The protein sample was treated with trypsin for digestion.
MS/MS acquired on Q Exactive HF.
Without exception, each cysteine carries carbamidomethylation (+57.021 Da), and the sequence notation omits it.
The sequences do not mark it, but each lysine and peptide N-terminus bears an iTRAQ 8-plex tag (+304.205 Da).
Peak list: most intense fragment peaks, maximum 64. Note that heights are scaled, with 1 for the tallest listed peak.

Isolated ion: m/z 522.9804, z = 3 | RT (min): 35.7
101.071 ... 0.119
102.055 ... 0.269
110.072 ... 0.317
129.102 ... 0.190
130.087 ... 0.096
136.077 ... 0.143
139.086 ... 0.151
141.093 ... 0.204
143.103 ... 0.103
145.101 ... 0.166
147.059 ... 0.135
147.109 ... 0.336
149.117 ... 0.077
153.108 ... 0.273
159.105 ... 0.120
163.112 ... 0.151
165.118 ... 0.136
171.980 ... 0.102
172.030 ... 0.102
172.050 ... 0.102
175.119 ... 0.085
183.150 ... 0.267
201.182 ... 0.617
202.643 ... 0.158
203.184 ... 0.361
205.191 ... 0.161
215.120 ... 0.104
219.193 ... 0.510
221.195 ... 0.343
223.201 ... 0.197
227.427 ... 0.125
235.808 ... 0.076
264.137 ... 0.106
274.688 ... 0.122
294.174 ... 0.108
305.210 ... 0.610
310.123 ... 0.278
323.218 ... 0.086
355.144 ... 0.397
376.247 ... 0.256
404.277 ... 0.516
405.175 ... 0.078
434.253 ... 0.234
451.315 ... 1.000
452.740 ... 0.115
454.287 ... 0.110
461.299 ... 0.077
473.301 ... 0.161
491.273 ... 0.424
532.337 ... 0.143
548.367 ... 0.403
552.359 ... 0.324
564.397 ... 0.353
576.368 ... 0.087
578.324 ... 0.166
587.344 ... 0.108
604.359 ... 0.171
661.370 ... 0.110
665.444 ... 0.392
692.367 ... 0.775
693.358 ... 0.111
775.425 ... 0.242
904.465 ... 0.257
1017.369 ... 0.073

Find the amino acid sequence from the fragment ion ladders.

Precursor m/z = 522.9804, charge = 3+, neutral mass = 1565.919 Da.

The b ladder begins at 1.007 (a proton) and is read from the N-terminus:
b1 434.253: +433.246 = E with the terminal +304.21
b2 491.273: +57.020 = G
b3 604.359: +113.086 = L/I
b4 661.370: +57.011 = G
b5 775.425: +114.055 = N
b6 904.465: +129.040 = E
The whole peptide (MH+ - H2O) lies 644.45 above the last b ion, matching a gap (residues unknown)

These singly charged ions give only part of the sequence: EGLGNE<gap 644.45>. L stands for leucine or isoleucine, which have the same mass.

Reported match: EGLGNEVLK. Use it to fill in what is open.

The gap of 644.45 is VLK[iTRAQ8plex], calculated 644.453.
The peptide's calculated mass is 1565.924 Da.

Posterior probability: 99%
Ions assigned:
ion	m/z
y1	451.32
y2	564.40
b1	434.25
b2	491.27
b3	604.36
b4	661.37
b5	775.43
b6	904.47
a3	576.37
immonium E	102.06
tag ion	305.21